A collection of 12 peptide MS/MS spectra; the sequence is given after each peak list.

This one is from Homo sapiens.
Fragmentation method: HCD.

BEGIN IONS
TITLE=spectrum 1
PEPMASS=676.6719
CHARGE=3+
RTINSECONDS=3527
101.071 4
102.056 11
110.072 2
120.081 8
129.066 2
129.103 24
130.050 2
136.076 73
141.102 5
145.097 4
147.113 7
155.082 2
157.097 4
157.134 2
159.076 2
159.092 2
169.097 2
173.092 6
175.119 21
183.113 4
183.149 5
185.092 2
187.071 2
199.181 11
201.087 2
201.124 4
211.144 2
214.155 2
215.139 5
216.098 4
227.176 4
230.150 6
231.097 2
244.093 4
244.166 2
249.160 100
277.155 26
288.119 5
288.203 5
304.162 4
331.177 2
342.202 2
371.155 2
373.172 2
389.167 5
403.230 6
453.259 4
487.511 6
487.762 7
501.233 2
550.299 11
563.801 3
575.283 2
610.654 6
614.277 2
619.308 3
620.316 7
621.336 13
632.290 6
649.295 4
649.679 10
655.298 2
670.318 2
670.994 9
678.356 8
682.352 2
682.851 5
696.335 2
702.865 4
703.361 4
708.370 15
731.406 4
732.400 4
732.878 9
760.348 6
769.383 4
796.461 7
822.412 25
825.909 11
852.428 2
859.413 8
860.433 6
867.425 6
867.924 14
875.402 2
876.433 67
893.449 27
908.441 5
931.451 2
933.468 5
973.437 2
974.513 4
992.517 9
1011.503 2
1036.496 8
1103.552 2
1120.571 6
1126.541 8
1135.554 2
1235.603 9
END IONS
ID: YITGETKDQVANSAFVER
P(correct): 99%
Explained intensity: 69%
Protein: Heat shock protein HSP 90-alpha (HSP90AA1, P07900)
Fragment annotation: 101.071 (Q immonium), 102.056 (E immonium), 120.081 (F immonium), 136.076 (Y immonium), 159.076 (int. TG), 175.119 (y1), 187.071 (int. GE), 215.139 (int. IT), 216.098 (int. DQ-CO), 230.150 (int. TK), 231.097 (int. ET), 244.093 (int. DQ), 249.160 (a2), 277.155 (b2), 288.119 (int. TGE), 304.162 (y2), 389.167 (int. TGET), 403.230 (y3), 487.762 (y9-H2O²⁺), 550.299 (y4), 621.336 (y5), 670.994 (precursor-NH3³⁺), 682.352 (y12²⁺), 708.370 (y6), 732.878 (y13²⁺), 822.412 (y7), 825.909 (y15²⁺), 867.425 (y16-H2O²⁺), 867.924 (y16-NH3²⁺), 876.433 (y16²⁺), 893.449 (y8), 908.441 (b8), 974.513 (y9-H2O), 992.517 (y9), 1036.496 (b9), 1103.552 (y10-NH3), 1120.571 (y10), 1135.554 (b10), 1235.603 (y11)

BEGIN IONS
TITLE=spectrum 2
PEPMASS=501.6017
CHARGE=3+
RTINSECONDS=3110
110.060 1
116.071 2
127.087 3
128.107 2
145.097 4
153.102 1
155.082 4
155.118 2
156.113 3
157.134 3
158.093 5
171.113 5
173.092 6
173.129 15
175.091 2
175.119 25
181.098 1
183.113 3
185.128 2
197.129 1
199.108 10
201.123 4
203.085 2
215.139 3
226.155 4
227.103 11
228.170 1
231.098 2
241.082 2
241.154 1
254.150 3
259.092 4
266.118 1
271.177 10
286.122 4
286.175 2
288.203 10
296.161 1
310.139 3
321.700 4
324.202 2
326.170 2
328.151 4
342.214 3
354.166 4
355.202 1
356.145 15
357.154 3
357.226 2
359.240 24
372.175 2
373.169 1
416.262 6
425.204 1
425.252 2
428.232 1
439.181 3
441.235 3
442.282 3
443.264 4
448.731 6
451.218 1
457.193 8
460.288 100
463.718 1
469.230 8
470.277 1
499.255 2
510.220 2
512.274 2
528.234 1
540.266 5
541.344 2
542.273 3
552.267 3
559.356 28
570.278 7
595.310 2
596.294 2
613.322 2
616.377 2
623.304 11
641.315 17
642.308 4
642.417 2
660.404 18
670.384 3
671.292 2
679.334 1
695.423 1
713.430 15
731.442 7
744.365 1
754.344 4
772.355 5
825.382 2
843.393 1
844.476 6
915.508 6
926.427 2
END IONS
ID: TPEEIAMATVTALR
P(correct): 99%
Explained intensity: 83%
Protein: Fructose-bisphosphate aldolase C (ALDOC, P09972)
Fragment annotation: 145.097 (int. AT-CO), 155.082 (int. AT-H2O), 157.134 (int. IA-CO), 158.093 (y1-NH3), 171.113 (a2), 173.092 (int. AT), 173.129 (int. TV-CO), 175.091 (int. AM-CO), 175.119 (y1), 181.098 (b2-H2O), 183.113 (int. TV-H2O), 185.128 (int. IA), 199.108 (b2), 201.123 (int. TV), 203.085 (int. AM), 227.103 (int. PE), 231.098 (int. EE-CO), 241.082 (int. EE-H2O), 259.092 (int. EE), 271.177 (y2-NH3), 286.175 (int. TAL), 288.203 (y2), 310.139 (b3-H2O), 321.700 (y6-H2O²⁺), 328.151 (b3), 342.214 (y3-NH3), 354.166 (int. EEI-H2O), 356.145 (int. PEE), 359.240 (y3), 372.175 (int. EEI), 439.181 (b4-H2O), 442.282 (y4-H2O), 443.264 (y4-NH3), 457.193 (b4), 460.288 (y4), 469.230 (int. PEEI), 540.266 (int. PEEIA), 541.344 (y5-H2O), 552.267 (b5-H2O), 559.356 (y5), 570.278 (b5), 613.322 (a6), 623.304 (b6-H2O), 641.315 (b6), 660.404 (y6), 713.430 (y7-H2O), 731.442 (y7), 744.365 (a7), 754.344 (b7-H2O), 772.355 (b7), 825.382 (b8-H2O), 843.393 (b8), 844.476 (y8-H2O), 915.508 (y9-H2O), 926.427 (b9-H2O)

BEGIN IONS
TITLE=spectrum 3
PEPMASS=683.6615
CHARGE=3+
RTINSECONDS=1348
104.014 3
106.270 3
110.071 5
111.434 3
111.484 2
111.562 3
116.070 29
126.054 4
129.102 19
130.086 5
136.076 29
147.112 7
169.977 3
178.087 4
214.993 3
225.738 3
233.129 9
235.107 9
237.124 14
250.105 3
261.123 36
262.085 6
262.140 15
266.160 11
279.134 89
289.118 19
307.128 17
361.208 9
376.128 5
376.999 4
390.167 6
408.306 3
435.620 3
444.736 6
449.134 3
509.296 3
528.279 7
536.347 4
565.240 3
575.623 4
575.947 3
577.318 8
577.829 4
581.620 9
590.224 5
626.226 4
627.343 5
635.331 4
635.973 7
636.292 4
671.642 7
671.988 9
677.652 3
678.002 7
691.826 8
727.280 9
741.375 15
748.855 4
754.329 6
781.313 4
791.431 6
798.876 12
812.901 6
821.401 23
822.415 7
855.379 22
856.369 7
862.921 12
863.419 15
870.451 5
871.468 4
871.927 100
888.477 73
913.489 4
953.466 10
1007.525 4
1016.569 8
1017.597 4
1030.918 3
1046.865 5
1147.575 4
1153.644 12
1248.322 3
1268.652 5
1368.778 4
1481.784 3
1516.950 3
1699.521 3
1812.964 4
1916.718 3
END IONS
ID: [Acetyl]-TYTC[Carbamidomethyl]NVDHKPSNTKVDK
P(correct): 99%
Explained intensity: 68%
Fragment annotation: 110.071 (H immonium), 116.070 (a1), 129.102 (y1-H2O), 130.086 (y1-NH3), 136.076 (Y immonium), 147.112 (y1), 262.085 (int. TC[Carbamidomethyl]), 262.140 (y2), 266.160 (int. HK), 279.134 (a2), 289.118 (b2-H2O), 307.128 (b2), 361.208 (y3), 376.128 (int. TC[Carbamidomethyl]N), 390.167 (b3-H2O), 444.736 (y8²⁺), 528.279 (int. PSNTK), 577.318 (y10²⁺), 581.620 (y15³⁺), 627.343 (int. PSNTKV), 635.973 (y16³⁺), 677.652 (precursor-H2O³⁺), 741.375 (y13²⁺), 781.313 (b6), 791.431 (y7), 812.901 (y14-NH3²⁺), 821.401 (y14²⁺), 862.921 (y15-H2O²⁺), 863.419 (y15-NH3²⁺), 870.451 (y8-H2O), 871.468 (y8-NH3), 871.927 (y15²⁺), 888.477 (y8), 953.466 (y16²⁺), 1016.569 (y9), 1153.644 (y10), 1268.652 (y11), 1481.784 (y13)

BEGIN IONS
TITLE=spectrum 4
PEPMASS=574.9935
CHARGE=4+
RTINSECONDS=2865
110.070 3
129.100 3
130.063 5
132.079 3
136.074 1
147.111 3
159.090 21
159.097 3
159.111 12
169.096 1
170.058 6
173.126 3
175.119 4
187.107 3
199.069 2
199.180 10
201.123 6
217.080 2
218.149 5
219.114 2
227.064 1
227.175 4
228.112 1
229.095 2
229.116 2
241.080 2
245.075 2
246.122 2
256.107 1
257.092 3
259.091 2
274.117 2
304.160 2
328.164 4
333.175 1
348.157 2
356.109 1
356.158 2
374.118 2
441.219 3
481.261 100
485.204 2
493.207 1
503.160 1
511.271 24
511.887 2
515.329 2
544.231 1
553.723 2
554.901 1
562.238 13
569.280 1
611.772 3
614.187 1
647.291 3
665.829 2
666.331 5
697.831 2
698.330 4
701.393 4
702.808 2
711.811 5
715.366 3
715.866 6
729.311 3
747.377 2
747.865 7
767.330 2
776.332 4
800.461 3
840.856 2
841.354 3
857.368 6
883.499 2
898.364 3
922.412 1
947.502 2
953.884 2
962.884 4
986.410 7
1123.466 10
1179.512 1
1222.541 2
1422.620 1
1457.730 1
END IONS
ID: WSVEDEEEAVHEQC[Carbamidomethyl]QHER
P(correct): 99%
Explained intensity: 31%
Protein: Lymphocyte-specific protein 1 (LSP1, P33241)
Fragment annotation: 110.070 (H immonium), 159.090 (W immonium), 175.119 (y1), 246.122 (a2), 256.107 (b2-H2O), 274.117 (b2), 304.160 (y2), 356.109 (int. EDE-H2O), 356.158 (y5-H2O²⁺), 374.118 (int. EDE), 441.219 (y3), 503.160 (int. EDEE), 553.723 (y8-NH3²⁺), 562.238 (y8²⁺), 569.280 (y4), 611.772 (y9²⁺), 647.291 (y10²⁺), 702.808 (y11-H2O²⁺), 711.811 (y11²⁺), 729.311 (y5), 767.330 (y12-H2O²⁺), 776.332 (y12²⁺), 840.856 (y13²⁺), 841.354 (y13²⁺ M+1), 857.368 (y6), 898.364 (y14²⁺), 953.884 (y15-H2O²⁺), 962.884 (y15²⁺), 986.410 (y7), 1123.466 (y8), 1222.541 (y9), 1422.620 (y11)

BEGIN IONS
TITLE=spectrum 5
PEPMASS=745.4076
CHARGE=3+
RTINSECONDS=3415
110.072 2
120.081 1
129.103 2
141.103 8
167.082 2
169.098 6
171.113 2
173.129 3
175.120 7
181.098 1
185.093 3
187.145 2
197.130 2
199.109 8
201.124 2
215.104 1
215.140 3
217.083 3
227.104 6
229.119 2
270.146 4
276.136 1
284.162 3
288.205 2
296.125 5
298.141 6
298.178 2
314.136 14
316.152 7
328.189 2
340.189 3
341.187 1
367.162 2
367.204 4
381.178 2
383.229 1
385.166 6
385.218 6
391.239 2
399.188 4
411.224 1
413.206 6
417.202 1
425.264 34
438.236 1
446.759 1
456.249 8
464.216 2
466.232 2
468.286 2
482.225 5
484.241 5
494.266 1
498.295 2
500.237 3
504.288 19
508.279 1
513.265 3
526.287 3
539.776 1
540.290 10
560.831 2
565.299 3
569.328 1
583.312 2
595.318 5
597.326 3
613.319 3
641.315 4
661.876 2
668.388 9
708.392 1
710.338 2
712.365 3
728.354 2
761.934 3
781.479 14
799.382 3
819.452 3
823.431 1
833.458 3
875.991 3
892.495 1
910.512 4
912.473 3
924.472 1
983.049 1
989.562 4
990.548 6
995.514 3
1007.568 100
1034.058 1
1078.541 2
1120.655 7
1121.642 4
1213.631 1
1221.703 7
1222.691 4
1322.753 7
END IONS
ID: APTDVLDSLTTIPELKDHLR
P(correct): 99%
Explained intensity: 80%
Protein: Fermitin family homolog 3 (FERMT3, Q86UX7)
Fragment annotation: 110.072 (H immonium), 141.103 (a2), 169.098 (b2), 171.113 (int. PT-CO), 173.129 (int. SL-CO), 175.120 (y1), 181.098 (int. PT-H2O), 187.145 (int. LT-CO), 197.130 (int. LT-H2O), 199.109 (int. PT), 201.124 (int. SL), 215.104 (int. DV), 215.140 (int. LT), 217.083 (int. TD), 227.104 (int. PE), 229.119 (int. LD), 270.146 (b3), 288.205 (y2), 296.125 (int. PTD-H2O), 298.141 (int. TDV-H2O), 314.136 (int. PTD), 316.152 (int. TDV), 328.189 (int. DVL), 340.189 (int. IPE), 367.162 (b4-H2O), 391.239 (y6²⁺), 413.206 (int. PTDV), 417.202 (int. DSLT), 425.264 (y3), 446.759 (y7-H2O²⁺), 456.249 (a5), 466.232 (b5-H2O), 468.286 (int. PELK), 484.241 (b5), 504.288 (y8²⁺), 526.287 (int. PTDVL), 540.290 (y4), 560.831 (y9²⁺), 569.328 (a6), 583.312 (int. PELKD), 597.326 (b6), 641.315 (int. PTDVLD), 661.876 (y11²⁺), 668.388 (y5), 761.934 (y13²⁺), 781.479 (y6), 799.382 (b8), 819.452 (y14²⁺), 875.991 (y15²⁺), 892.495 (y7-H2O), 910.512 (y7), 912.473 (b9), 983.049 (y17²⁺), 989.562 (y8-H2O), 990.548 (y8-NH3), 995.514 (b10-H2O), 1007.568 (y8), 1120.655 (y9), 1221.703 (y10), 1322.753 (y11)

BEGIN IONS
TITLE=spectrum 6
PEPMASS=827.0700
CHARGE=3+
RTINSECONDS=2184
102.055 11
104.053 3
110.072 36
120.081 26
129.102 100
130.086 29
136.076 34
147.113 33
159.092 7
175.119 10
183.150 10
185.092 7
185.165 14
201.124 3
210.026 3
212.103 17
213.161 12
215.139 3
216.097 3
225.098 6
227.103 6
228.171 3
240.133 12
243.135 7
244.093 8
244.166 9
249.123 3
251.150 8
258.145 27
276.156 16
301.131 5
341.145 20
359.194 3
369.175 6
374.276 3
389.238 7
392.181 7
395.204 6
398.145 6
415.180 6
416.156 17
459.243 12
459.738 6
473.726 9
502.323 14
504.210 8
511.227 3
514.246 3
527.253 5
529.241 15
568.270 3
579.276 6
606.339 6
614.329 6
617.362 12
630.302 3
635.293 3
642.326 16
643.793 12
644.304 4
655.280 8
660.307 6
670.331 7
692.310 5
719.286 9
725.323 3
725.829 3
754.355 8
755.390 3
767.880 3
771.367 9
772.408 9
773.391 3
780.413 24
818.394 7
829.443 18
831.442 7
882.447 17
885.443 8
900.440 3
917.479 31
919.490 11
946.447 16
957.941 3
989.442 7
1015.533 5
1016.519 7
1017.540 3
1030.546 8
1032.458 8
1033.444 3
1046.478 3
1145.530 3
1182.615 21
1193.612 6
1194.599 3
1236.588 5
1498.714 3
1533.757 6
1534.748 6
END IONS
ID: KVAM[Oxidation]SHFEPNEYIHYDLLEK
P(correct): 99%
Explained intensity: 59%
Protein: Aconitate hydratase, mitochondrial (ACO2, Q99798)
Fragment annotation: 102.055 (E immonium), 104.053 (M immonium), 110.072 (H immonium), 120.081 (F immonium), 129.102 (y1-H2O), 130.086 (y1-NH3), 136.076 (Y immonium), 147.113 (y1), 228.171 (b2), 258.145 (y2-H2O), 276.156 (y2), 341.145 (int. EPN), 389.238 (y3), 392.181 (int. YDL), 416.156 (int. HYD), 459.243 (y7²⁺), 473.726 (b8²⁺), 502.323 (y4), 504.210 (int. PNEY), 511.227 (int. HFEP), 529.241 (int. IHYD), 579.276 (b10²⁺), 606.339 (b6-CH4SO), 643.793 (b11²⁺), 670.331 (b6), 725.323 (b12²⁺), 725.829 (b12²⁺ M+1), 754.355 (int. PNEYIH), 780.413 (y6), 882.447 (b8-CH4SO), 900.440 (y7-NH3), 917.479 (y7), 946.447 (b8), 989.442 (b16²⁺), 1030.546 (y8), 1193.612 (y9), 1533.757 (y12), 1534.748 (y12 M+1)

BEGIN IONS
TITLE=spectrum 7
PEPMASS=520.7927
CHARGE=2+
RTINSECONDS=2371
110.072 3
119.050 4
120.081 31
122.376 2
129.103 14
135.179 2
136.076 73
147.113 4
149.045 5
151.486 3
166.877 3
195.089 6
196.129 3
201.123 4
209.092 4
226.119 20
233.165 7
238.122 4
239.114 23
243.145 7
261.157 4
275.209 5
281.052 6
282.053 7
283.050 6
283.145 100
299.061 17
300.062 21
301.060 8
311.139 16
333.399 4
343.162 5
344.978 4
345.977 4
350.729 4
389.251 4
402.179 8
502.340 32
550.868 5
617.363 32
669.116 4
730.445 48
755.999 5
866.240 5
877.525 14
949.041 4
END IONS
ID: YFIDLNKK
P(correct): 99%
Explained intensity: 65%
Fragment annotation: 120.081 (F immonium), 129.103 (y1-H2O), 136.076 (Y immonium), 147.113 (y1), 243.145 (int. NK), 275.209 (y2), 283.145 (a2), 311.139 (b2), 343.162 (int. DLN), 389.251 (y3), 502.340 (y4), 617.363 (y5), 730.445 (y6), 877.525 (y7)

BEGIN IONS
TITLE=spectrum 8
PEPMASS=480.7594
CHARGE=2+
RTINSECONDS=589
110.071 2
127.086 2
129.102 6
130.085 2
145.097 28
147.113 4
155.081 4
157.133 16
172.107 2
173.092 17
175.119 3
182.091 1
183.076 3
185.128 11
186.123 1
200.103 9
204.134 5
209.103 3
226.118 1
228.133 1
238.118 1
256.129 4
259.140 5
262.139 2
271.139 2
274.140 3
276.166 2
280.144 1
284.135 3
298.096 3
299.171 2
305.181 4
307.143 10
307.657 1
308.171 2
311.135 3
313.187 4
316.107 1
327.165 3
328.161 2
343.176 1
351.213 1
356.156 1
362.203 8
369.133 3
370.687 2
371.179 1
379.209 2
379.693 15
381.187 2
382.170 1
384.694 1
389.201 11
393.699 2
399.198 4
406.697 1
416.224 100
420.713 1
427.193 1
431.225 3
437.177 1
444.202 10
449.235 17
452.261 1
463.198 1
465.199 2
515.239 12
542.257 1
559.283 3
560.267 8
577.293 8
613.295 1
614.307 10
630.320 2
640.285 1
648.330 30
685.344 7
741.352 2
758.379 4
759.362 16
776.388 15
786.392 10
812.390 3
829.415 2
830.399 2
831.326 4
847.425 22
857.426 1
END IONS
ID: IAQAQSGTGK
P(correct): 99%
Explained intensity: 40%
Fragment annotation: 129.102 (y1-H2O), 130.085 (y1-NH3), 147.113 (y1), 157.133 (a2), 185.128 (b2), 186.123 (y2-H2O), 204.134 (y2), 271.139 (int. AQA), 280.144 (y6-H2O²⁺), 305.181 (y3), 313.187 (b3), 328.161 (int. QAQ), 362.203 (y4), 379.693 (y8-H2O²⁺), 399.198 (int. AQAQ), 431.225 (y5-H2O), 449.235 (y5), 559.283 (y6-H2O), 560.267 (y6-NH3), 577.293 (y6), 630.320 (y7-H2O), 648.330 (y7), 758.379 (y8-H2O), 759.362 (y8-NH3), 776.388 (y8), 829.415 (y9-H2O), 830.399 (y9-NH3), 847.425 (y9)

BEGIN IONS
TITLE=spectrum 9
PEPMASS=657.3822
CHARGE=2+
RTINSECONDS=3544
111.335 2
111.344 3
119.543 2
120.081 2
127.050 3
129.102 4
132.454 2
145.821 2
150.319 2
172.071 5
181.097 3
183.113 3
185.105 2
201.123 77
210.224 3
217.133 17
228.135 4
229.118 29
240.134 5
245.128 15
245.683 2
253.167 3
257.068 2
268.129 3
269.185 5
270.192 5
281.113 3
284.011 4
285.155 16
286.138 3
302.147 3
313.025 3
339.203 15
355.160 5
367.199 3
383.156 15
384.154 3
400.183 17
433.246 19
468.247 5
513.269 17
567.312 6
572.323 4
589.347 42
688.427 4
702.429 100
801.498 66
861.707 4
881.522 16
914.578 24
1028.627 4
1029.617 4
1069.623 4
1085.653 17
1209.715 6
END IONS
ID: DLGNLVLRPFGL
P(correct): 99%
Explained intensity: 81%
Protein: Tetratricopeptide repeat protein 1 (TTC1, Q99614)
Fragment annotation: 120.081 (F immonium), 172.071 (int. GN), 201.123 (a2), 217.133 (int. PF-CO), 228.135 (int. NL), 229.118 (b2), 245.128 (int. PF), 268.129 (b3-H2O), 270.192 (int. LR), 285.155 (int. LGN), 286.138 (b3), 383.156 (b4-NH3), 400.183 (b4), 433.246 (y4), 513.269 (b5), 572.323 (y5-NH3), 589.347 (y5), 702.429 (y6), 801.498 (y7), 881.522 (b8), 914.578 (y8), 1028.627 (y9), 1085.653 (y10)

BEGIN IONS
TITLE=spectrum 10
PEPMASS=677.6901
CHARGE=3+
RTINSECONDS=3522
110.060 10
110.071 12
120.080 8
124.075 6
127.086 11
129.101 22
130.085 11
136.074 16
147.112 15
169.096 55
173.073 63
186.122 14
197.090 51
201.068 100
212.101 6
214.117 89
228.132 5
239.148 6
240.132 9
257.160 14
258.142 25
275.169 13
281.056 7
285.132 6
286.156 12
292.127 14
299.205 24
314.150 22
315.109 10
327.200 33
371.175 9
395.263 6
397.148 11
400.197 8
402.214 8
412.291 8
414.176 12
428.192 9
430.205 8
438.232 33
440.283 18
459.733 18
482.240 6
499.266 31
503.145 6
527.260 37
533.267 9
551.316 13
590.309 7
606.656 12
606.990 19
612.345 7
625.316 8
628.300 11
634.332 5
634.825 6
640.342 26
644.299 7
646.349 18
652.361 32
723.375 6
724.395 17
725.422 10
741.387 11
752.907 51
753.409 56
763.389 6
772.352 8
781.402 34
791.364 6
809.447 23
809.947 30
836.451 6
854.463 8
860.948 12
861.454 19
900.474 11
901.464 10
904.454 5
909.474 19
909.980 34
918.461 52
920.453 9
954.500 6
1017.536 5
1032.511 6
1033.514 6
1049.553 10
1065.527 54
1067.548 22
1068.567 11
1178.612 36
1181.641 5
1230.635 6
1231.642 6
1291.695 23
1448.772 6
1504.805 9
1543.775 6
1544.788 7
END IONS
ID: [Acetyl]-NPC[Carbamidomethyl]IGGVILFHETLYQK
P(correct): 90%
Explained intensity: 48%
Protein: Fructose-bisphosphate aldolase A (ALDOA, P04075)
Fragment annotation: 110.071 (H immonium), 120.080 (F immonium), 129.101 (y1-H2O), 130.085 (y1-NH3), 136.074 (Y immonium), 147.112 (y1), 214.117 (int. GGV), 228.132 (int. IGG), 257.160 (y2-H2O), 258.142 (y2-NH3), 275.169 (y2), 327.200 (int. IGGV), 371.175 (int. PC[Carbamidomethyl]I), 414.176 (int. FHE), 428.192 (int. PC[Carbamidomethyl]IG), 438.232 (y3), 459.733 (y7²⁺), 527.260 (int. LFHE), 533.267 (y8²⁺), 551.316 (y4), 646.349 (y10²⁺), 652.361 (y5), 724.395 (y12²⁺), 752.907 (y13²⁺), 753.409 (y13²⁺ M+1), 763.389 (y6-H2O), 781.402 (y6), 809.447 (y14²⁺), 809.947 (y14²⁺ M+1), 918.461 (y7), 1065.527 (y8), 1178.612 (y9), 1291.695 (y10), 1504.805 (y13)

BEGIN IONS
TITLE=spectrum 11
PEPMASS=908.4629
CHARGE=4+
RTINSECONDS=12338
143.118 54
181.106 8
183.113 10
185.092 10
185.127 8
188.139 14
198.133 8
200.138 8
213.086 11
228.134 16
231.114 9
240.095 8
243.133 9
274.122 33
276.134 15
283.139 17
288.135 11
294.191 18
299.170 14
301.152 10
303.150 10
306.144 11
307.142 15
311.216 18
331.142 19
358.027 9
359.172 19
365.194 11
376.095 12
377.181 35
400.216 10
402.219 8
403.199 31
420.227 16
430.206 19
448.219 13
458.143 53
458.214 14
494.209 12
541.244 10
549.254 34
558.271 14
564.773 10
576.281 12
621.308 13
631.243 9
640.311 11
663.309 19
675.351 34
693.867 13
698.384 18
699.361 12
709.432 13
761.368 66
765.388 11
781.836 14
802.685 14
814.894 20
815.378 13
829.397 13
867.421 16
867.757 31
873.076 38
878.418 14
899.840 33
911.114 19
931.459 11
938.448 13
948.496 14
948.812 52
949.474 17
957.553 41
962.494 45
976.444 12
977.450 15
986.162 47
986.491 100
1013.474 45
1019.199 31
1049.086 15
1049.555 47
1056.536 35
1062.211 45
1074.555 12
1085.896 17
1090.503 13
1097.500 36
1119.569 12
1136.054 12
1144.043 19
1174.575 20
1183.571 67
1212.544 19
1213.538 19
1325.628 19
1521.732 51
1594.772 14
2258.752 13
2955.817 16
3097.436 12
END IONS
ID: AGFTAQVIILNHPGQISAGYAPVLDC[Carbamidomethyl]HTAHIAC[Carbamidomethyl]K
P(correct): 90%
Explained intensity: 42%
Protein: Elongation factor 1-alpha 1 (EEF1A1, P68104)
Fragment annotation: 276.134 (b3), 283.139 (int. PGQ), 288.135 (int. GFT-H2O), 299.170 (int. AQV), 301.152 (int. TAQ), 306.144 (int. GFT), 307.142 (y2), 359.172 (b4-H2O), 365.194 (int. LNH), 377.181 (b4), 400.216 (int. TAQV), 420.227 (a5), 430.206 (b5-H2O), 448.219 (b5), 549.254 (y9²⁺), 558.271 (b6-H2O), 576.281 (b6), 663.309 (y11²⁺), 675.351 (b7), 699.361 (y6), 761.368 (y13²⁺), 873.076 (y24³⁺), 878.418 (y15²⁺), 977.450 (y18-NH3²⁺), 986.162 (y27³⁺), 986.491 (y27³⁺ M+1), 1019.199 (y28³⁺), 1097.500 (y9), 1174.575 (y22-H2O²⁺), 1183.571 (y22²⁺), 1212.544 (y10), 1213.538 (y10 M+1), 1325.628 (y11), 1521.732 (y13)

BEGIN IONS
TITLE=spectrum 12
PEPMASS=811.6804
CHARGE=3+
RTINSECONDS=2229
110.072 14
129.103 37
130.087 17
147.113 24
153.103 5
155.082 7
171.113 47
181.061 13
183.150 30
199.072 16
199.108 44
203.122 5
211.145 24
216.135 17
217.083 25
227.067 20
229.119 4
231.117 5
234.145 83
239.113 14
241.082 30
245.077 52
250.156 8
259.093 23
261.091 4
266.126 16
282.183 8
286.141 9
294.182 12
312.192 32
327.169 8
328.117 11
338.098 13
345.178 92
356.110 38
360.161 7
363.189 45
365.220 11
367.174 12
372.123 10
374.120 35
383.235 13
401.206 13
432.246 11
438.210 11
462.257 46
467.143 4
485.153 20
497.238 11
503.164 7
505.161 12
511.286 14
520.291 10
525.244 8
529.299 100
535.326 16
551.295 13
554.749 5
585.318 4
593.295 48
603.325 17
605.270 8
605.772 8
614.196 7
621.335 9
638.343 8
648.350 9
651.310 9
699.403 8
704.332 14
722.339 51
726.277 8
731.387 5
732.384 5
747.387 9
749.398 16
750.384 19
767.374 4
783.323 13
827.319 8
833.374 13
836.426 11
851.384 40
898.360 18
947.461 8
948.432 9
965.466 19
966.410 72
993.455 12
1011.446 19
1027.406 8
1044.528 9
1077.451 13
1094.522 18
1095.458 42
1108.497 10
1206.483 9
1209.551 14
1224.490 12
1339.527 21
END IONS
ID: TPLATHQSEEDEEDEEMVESK
P(correct): 99%
Explained intensity: 76%
Protein: Cytoplasmic dynein 1 intermediate chain 1 (DYNC1I1, O14576)
Fragment annotation: 110.072 (H immonium), 129.103 (y1-H2O), 130.087 (y1-NH3), 147.113 (y1), 171.113 (a2), 183.150 (int. PL-CO), 199.072 (int. SE-H2O), 199.108 (b2), 203.122 (int. MV-CO), 211.145 (int. PL), 216.135 (y2-H2O), 217.083 (int. SE), 227.067 (int. ED-H2O), 229.119 (int. VE), 231.117 (int. MV), 234.145 (y2), 239.113 (int. TH), 241.082 (int. EE-H2O), 245.077 (int. ED), 259.093 (int. EE), 261.091 (int. EM), 266.126 (int. HQ), 282.183 (int. PLA), 294.182 (b3-H2O), 312.192 (b3), 345.178 (y3-H2O), 356.110 (int. EED-H2O), 360.161 (int. EMV), 363.189 (y3), 365.220 (b4-H2O), 367.174 (int. THQ), 374.120 (int. EED), 383.235 (b4), 438.210 (int. ATHQ), 462.257 (y4), 503.164 (int. EEDE), 505.161 (int. DEEM), 520.291 (int. PLATH), 593.295 (y5), 603.325 (b6-H2O), 605.270 (b11²⁺), 605.772 (b11²⁺ M+1), 621.335 (b6), 648.350 (int. PLATHQ), 704.332 (y6-H2O), 722.339 (y6), 726.277 (y12-NH3²⁺), 731.387 (b7-H2O), 749.398 (b7), 783.323 (b14-NH3²⁺), 833.374 (y7-H2O), 836.426 (b8), 851.384 (y7), 947.461 (b9-H2O), 948.432 (b9-NH3), 965.466 (b9), 966.410 (y8), 1027.406 (b18-NH3²⁺), 1077.451 (y9-H2O), 1094.522 (b10), 1095.458 (y9), 1206.483 (y10-H2O), 1209.551 (b11), 1224.490 (y10), 1339.527 (y11)